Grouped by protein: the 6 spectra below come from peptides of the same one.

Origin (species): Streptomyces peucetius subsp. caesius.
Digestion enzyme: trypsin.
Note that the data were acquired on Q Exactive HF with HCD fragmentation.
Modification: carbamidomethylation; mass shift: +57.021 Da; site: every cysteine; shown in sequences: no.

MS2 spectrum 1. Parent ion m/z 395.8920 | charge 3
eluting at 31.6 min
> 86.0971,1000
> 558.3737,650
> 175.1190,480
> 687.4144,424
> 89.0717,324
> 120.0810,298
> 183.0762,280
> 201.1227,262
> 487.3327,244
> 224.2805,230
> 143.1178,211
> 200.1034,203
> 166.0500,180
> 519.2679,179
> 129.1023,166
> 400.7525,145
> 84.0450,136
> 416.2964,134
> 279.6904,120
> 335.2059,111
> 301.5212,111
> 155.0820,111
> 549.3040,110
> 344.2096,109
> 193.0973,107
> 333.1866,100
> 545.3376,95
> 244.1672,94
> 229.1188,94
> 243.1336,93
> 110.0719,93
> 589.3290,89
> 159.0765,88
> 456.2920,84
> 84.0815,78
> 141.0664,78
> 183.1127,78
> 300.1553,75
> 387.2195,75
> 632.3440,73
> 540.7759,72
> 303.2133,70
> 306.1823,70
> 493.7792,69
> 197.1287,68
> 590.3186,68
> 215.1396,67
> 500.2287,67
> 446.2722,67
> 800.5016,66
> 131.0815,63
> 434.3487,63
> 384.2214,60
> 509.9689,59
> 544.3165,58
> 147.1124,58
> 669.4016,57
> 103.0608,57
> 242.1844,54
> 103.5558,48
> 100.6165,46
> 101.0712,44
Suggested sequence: AQADLEAALKR (confidence 0.99)
Assigned peaks: 84.0450 [imm E-H2O], 84.0815 [imm K-NH3], 86.0971 [imm L/I], 101.0712 [imm Q], 175.1190 [y1], 183.0762 [b2-NH3], 200.1034 [b2], 201.1227 [internal DL-CO], 215.1396 [internal LE-CO], 229.1188 [internal DL], 242.1844 [internal LK], 243.1336 [internal LE], 244.1672 [y4++], 279.6904 [y5++], 300.1553 [internal ADL], 303.2133 [y2], 335.2059 [y6-H2O++], 344.2096 [y6++], 400.7525 [y7++], 416.2964 [y3], 487.3327 [y4], 493.7792 [y9++], 549.3040 [y10-NH3++], 558.3737 [y5], 669.4016 [y6-H2O], 687.4144 [y6], 800.5016 [y7]

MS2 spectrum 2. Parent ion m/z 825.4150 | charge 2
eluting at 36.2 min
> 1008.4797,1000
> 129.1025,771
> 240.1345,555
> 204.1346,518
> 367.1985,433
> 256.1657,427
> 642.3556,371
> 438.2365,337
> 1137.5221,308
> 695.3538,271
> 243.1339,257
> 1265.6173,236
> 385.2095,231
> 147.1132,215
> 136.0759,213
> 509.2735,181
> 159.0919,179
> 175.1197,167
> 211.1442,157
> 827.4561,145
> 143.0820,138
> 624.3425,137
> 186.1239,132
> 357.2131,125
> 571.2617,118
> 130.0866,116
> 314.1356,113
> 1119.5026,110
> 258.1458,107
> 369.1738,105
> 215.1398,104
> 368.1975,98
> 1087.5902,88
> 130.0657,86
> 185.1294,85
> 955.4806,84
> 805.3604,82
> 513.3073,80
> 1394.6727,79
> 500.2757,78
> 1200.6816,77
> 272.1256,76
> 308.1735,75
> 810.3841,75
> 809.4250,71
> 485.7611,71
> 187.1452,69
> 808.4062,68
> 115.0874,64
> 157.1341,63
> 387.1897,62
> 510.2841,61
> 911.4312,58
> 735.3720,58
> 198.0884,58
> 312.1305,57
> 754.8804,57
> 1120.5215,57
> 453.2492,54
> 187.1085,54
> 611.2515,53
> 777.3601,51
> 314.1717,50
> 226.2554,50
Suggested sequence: AALEKEPTDWAAYGK (confidence 0.99)
Assigned peaks: 115.0874 [a2], 129.1025 [y1-H2O], 130.0866 [y1-NH3], 136.0759 [imm Y], 143.0820 [b2], 147.1132 [y1], 157.1341 [internal AL-CO], 159.0919 [imm W], 185.1294 [internal AL], 186.1239 [y2-H2O], 187.1085 [y2-NH3], 204.1346 [y2], 215.1398 [internal LE-CO], 240.1345 [internal EK-H2O], 243.1339 [internal LE], 256.1657 [b3], 258.1458 [internal EK], 314.1356 [internal PTD], 314.1717 [internal ALE], 357.2131 [a4], 367.1985 [y3], 385.2095 [b4], 387.1897 [internal EKE], 438.2365 [y4], 500.2757 [internal LEKE], 509.2735 [y5], 513.3073 [b5], 624.3425 [b6-H2O], 642.3556 [b6], 695.3538 [y6], 810.3841 [y7], 911.4312 [y8], 955.4806 [b9], 1008.4797 [y9], 1119.5026 [y10-H2O], 1137.5221 [y10], 1265.6173 [y11], 1394.6727 [y12]

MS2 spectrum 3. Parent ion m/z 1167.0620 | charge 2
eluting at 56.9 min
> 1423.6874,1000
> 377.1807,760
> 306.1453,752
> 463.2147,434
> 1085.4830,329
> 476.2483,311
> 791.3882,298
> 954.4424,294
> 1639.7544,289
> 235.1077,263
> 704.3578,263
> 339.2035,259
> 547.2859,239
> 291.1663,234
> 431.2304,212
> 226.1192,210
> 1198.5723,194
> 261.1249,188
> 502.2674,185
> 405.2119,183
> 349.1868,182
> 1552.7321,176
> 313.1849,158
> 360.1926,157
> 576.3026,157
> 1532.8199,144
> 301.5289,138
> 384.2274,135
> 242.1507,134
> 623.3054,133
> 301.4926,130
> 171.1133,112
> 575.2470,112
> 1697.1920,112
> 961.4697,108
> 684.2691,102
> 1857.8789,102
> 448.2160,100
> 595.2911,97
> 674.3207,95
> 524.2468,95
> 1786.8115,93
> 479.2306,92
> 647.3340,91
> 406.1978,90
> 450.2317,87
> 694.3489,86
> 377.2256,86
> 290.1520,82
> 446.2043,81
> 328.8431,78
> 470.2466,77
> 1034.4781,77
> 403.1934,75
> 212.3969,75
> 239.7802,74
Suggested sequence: AAYAVAFSEPQIMYSGAIGDGSK (confidence 0.99)
Assigned peaks: 171.1133 [internal AV], 226.1192 [internal PQ], 235.1077 [internal AY], 242.1507 [internal QI], 291.1663 [y3], 306.1453 [b3], 339.2035 [internal PQI], 349.1868 [a4], 377.1807 [b4], 405.2119 [internal AYAV], 406.1978 [y4], 463.2147 [y5], 476.2483 [b5], 547.2859 [b6], 576.3026 [y6], 647.3340 [y7], 694.3489 [b7], 704.3578 [y8], 791.3882 [y9], 954.4424 [y10], 1085.4830 [y11], 1198.5723 [y12], 1423.6874 [y14], 1552.7321 [y15], 1639.7544 [y16], 1786.8115 [y17], 1857.8789 [y18]

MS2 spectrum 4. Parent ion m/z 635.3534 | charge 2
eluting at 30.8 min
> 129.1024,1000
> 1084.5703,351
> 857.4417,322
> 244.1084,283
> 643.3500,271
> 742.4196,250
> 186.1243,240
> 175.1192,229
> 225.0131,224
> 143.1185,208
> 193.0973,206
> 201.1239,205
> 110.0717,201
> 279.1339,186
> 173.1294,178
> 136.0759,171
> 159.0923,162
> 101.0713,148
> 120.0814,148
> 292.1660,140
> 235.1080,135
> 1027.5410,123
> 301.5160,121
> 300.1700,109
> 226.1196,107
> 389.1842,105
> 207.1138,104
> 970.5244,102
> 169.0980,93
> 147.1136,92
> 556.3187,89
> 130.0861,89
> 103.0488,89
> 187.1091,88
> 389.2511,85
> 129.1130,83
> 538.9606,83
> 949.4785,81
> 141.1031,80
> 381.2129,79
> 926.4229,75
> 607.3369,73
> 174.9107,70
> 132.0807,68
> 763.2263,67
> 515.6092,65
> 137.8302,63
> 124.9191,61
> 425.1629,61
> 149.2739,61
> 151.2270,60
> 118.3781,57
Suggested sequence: GKGGIDVSGPLNR (confidence 0.99)
Assigned peaks: 129.1130 [imm R], 169.0980 [b2-NH3], 175.1192 [y1], 186.1243 [b2], 226.1196 [b3-NH3], 300.1700 [b4], 556.3187 [y5], 643.3500 [y6], 742.4196 [y7], 857.4417 [y8], 970.5244 [y9], 1027.5410 [y10], 1084.5703 [y11]

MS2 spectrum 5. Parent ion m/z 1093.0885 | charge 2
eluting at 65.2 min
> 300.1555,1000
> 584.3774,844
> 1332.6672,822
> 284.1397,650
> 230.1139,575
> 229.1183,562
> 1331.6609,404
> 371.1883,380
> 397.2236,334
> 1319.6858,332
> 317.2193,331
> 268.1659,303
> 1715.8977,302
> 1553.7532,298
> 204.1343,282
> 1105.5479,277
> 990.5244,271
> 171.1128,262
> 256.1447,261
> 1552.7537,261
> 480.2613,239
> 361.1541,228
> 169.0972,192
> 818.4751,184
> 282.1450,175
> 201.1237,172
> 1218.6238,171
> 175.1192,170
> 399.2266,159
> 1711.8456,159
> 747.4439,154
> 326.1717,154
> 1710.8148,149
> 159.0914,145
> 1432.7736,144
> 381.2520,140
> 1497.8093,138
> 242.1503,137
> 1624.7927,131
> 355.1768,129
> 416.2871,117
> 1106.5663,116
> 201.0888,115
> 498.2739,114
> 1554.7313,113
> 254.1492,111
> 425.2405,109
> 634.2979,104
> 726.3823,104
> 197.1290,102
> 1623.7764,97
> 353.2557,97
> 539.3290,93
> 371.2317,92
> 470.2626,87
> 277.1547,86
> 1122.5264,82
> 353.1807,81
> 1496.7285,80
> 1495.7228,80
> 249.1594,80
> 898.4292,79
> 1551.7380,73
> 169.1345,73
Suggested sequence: VEAVAPWLTIDGDAYPAVIGK (confidence 0.99)
Assigned peaks: 159.0914 [imm W], 201.1237 [a2], 204.1343 [y2], 229.1183 [b2], 242.1503 [internal AVA], 268.1659 [internal VAP], 282.1450 [b3-H2O], 300.1555 [b3], 317.2193 [y3], 355.1768 [internal APW], 371.2317 [a4], 381.2520 [internal PAVI], 397.2236 [internal PWL], 399.2266 [b4], 416.2871 [y4], 470.2626 [b5], 498.2739 [internal PWLT], 584.3774 [y6], 726.3823 [internal PWLTID], 747.4439 [y7], 818.4751 [y8], 990.5244 [y10], 1105.5479 [y11], 1218.6238 [y12], 1319.6858 [y13], 1432.7736 [y14], 1715.8977 [y16]
Another precursor seems to contribute: TQMLSAGYPLSAVTEALCDR, 2+, precursor 1092.03. Ions: 175.1192 [y1], 230.1139 [b2], 361.1541 [b3], 634.2979 [y5], 1331.6609 [y12], 1551.7380 [y14]

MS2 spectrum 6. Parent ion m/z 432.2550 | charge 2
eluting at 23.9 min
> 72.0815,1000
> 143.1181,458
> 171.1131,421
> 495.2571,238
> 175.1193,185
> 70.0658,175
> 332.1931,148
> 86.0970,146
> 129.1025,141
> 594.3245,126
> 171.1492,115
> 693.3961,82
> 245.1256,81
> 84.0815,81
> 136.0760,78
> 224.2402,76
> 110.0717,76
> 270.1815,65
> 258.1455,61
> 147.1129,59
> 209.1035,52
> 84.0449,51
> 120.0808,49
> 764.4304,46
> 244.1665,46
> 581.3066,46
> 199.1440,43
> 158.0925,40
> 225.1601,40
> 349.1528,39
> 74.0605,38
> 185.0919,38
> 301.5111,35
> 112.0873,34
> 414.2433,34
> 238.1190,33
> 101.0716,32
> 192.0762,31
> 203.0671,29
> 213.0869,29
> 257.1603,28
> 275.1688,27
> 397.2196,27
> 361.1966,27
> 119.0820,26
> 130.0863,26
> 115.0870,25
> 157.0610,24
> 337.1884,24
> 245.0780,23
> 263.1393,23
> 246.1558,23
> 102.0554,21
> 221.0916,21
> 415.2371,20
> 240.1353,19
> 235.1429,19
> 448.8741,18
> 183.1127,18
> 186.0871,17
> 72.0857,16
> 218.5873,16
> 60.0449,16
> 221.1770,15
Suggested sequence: VAVVYGQK (confidence 0.99)
Assigned peaks: 72.0815 [imm V], 84.0449 [imm Q-NH3], 84.0815 [imm K-NH3], 101.0716 [imm Q], 129.1025 [y1-H2O], 130.0863 [y1-NH3], 136.0760 [imm Y], 143.1181 [a2], 147.1129 [y1], 158.0925 [internal GQ-CO], 171.1131 [b2], 171.1492 [internal VV-CO], 186.0871 [internal GQ], 199.1440 [internal VV], 221.0916 [internal YG], 235.1429 [internal VY-CO], 257.1603 [y2-H2O], 258.1455 [y2-NH3], 263.1393 [internal VY], 270.1815 [b3], 275.1688 [y2], 332.1931 [y3], 349.1528 [internal YGQ], 495.2571 [y4], 594.3245 [y5], 693.3961 [y6], 764.4304 [y7]

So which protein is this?
UPF0182 protein OGH68_24340 (OGH68_24340, A0ABY6II32).

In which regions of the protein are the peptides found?
GKGGIDVSGPLNR (516-528), AAYAVAFSEPQIMYSGAIGDGSK (529-551), VEAVAPWLTIDGDAYPAVIGK (562-582), VAVVYGQK (852-859), AALEKEPTDWAAYGK (923-937), AQADLEAALKR (938-948).

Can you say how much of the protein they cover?
The peptides cover 91 of the 988 residues, i.e. 9%.